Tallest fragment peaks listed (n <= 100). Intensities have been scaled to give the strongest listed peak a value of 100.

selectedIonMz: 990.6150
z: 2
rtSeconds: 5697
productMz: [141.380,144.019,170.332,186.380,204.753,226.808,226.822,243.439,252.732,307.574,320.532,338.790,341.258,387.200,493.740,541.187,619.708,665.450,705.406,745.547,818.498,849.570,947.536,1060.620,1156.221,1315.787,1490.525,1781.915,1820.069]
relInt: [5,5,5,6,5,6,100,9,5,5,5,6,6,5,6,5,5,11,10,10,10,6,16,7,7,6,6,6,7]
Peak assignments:
ion	m/z
b6	947.536
y3	665.450
b5	818.498
b4	705.406
b7	1060.620
y5	849.570
b10	1315.787
Best hit: (tmtpro)-TDALLEIAAITLK(tmtpro) (99%)
PTMs: a TMTpro tag on the N-terminus and a TMTpro tag on K13
Calculated monoisotopic mass: 1979.2164 Da
Explained intensity: 23%
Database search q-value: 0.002
Observed mass: 1979.215 Da

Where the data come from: Proteolysis was carried out with trypsin. Instrument used: Orbitrap Fusion Lumos.